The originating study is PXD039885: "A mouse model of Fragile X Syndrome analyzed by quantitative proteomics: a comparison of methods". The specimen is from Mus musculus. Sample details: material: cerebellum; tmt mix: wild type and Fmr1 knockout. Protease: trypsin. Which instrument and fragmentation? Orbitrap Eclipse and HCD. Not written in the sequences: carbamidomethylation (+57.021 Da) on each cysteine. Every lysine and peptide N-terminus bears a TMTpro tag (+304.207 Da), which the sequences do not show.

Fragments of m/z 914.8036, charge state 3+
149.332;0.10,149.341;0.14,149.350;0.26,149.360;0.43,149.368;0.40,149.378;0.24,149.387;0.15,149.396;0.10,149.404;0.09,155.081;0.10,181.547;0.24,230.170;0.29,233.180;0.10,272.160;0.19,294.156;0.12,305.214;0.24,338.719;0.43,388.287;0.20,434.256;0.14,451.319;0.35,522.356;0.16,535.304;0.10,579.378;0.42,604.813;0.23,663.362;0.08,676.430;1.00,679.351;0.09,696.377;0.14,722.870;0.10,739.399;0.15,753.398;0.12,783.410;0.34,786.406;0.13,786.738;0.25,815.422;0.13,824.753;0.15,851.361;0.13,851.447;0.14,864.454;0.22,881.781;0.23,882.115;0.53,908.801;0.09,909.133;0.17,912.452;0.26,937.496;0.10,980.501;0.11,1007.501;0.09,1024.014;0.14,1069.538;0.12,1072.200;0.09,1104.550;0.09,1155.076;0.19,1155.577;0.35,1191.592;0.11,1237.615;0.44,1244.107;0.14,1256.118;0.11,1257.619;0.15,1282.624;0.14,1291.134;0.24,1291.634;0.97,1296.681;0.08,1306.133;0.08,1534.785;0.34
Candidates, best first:
1. ETAGSTNSRPSIPVEESPGRNPGV: very likely
Modified residues: only the fixed ones | Formula: C108[13C]7H189N33[15N]2O42 | Monoisotopic mass: 2741.3905 Da | Error: -0.6 ppm | Bonds covered: 10 of 23 | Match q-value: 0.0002 | Protein: Metal transporter CNNM3 (Cnnm3, Q32NY4) | Protein positions: 690-713 | Species: Mus musculus | Neutral mass: 2741.389 Da
Ion assignments: 272.160 y(3), 696.377 y(7), 783.410 y(8), 912.452 y(9), 1237.615 y(12), 1534.785 y(15), 1104.550 y(22)(2+), 1155.076 y(23)(2+), 434.256 b(1), 535.304 b(2), 663.362 b(4), 851.447 b(6), 604.813 b(9)(2+), 753.398 b(12)(2+), 980.501 b(16)(2+), 1024.014 b(17)(2+), 679.351 y(7)-NH3, 1191.592 b(9)-NH3, 908.801 prec-H2O(3+), 909.133 prec-NH3(3+), 305.214 whole tag, 1155.577 y(23)(2+) iso1